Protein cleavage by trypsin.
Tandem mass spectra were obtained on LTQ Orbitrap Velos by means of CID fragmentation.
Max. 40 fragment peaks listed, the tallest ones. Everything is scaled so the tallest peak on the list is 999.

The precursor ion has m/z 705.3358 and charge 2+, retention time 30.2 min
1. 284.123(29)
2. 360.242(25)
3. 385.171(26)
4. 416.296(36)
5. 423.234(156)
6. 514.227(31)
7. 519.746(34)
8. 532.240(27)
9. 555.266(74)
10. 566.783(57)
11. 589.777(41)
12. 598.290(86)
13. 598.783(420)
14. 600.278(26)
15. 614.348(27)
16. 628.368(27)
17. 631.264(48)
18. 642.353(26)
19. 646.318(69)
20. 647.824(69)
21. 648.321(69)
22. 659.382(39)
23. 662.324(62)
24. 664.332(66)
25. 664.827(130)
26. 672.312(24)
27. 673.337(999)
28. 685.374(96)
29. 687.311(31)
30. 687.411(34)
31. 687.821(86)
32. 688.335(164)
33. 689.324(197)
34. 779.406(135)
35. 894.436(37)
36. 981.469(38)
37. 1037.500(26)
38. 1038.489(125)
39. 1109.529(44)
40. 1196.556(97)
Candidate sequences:
1. NVSAGSN(+0.98)SM(+15.99)ELKR [99%]
Chemical formula: C55H96N18O23S; Mass error: -3.3 ppm
Matched peaks:
ion	m/z
b3-NH3	284.123
y3	416.296
y9^2+	519.746
y10^2+	555.266
y11-CH4SO^2+	566.783
y11-H2O^2+	589.777
y11^2+	598.783
b7	631.264
y12^2+	648.321
precursor-CH4SO^2+	673.337
y6	779.406
y7	894.436
y8	981.469
y9	1038.489
y10	1109.529
y11	1196.556